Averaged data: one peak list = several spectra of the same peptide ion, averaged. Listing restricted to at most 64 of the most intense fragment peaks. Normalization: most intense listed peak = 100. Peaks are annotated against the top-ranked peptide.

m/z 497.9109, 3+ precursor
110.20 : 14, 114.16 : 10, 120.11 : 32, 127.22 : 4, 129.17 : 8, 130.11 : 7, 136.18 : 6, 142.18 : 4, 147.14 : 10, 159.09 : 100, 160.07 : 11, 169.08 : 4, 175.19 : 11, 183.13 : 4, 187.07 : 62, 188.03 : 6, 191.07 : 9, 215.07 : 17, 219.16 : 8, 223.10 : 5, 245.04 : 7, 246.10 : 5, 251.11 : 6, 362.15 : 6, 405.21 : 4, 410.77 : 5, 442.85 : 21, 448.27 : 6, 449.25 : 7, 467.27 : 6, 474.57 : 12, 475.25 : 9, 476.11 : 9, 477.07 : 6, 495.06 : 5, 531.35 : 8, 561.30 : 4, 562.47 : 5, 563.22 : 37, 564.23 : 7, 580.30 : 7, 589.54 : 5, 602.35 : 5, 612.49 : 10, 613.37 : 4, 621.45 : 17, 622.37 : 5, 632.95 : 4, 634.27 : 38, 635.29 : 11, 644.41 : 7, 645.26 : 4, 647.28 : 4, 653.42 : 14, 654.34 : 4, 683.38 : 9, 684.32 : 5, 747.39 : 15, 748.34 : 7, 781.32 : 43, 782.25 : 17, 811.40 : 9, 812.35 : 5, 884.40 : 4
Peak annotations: 147.14 y1 | 811.40 y7 | 474.57 y8 2+ | 531.35 y9 2+ | 653.42 y11 2+ | 187.07 b2 | 129.17 y1-H2O | 476.11 y4-H2O | 169.08 b2-H2O | 159.09 a2 | 110.20 imm(H) | 812.35 y7 isotope
Leading candidate: SVEDIHGLM(ox)TM(ox)VK
Assignment confidence: 0.99
Modifications: oxidation on M9 and oxidation on M11; Chemical formula: C62H106N16O22S2; Residues the ladder does not order: S1-V2, E3-D4, G7-V12

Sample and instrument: Sample from Zea mays. Fragmentation mode: HCD. Fragment tolerance: 0.5 m/z.